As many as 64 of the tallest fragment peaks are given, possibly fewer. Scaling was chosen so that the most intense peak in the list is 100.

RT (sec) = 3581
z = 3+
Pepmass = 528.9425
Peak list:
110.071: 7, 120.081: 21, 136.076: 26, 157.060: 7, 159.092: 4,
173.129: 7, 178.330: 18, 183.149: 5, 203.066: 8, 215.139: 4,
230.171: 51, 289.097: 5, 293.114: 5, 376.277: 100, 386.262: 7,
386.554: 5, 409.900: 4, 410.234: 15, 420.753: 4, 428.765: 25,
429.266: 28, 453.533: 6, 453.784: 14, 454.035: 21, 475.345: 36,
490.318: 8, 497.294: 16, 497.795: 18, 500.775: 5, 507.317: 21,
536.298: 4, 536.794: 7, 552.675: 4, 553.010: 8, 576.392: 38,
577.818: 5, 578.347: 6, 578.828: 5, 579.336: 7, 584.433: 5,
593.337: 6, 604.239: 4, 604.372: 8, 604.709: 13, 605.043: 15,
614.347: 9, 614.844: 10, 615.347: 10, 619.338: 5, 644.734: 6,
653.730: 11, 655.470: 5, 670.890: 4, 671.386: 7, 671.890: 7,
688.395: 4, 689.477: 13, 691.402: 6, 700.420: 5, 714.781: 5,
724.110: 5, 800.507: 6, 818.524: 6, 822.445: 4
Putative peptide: SDAGC(+57.02)LYELTVK(+229.16) (0.99)
Molecular formula: C66[13C]4H114N15[15N]O23S
Calculated mass: 1583.8068 Da
Error: -0.7 ppm
Intensity explained: 39%
Bond coverage: 7 of 11
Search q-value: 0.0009
Source protein: F-box only protein 2 (FBXO2, Q9UK22)
Protein positions: 211-222
Protein's organism: Homo sapiens
Order not shown by the fragments: S1-D2, A3-L6
Assignments:
136.076	immonium Y
203.066	b2+
230.171	tag ion
289.097	internal-AGC(+57.02)
376.277	y1+
475.345	y2+
576.392	y3+
604.239	b6+
619.338	y8-NH3++
689.477	y4+
800.507	y5-H2O+
818.524	y5+

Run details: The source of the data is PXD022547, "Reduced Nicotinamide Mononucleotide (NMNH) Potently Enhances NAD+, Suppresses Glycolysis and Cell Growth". Sampled organism(s): Homo sapiens. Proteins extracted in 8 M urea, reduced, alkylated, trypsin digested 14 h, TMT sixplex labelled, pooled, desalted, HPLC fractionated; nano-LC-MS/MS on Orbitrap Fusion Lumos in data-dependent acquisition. Sample conditions: material: cultured cells. The proteins underwent trypsin digestion. Measured on Orbitrap Fusion Lumos (HCD).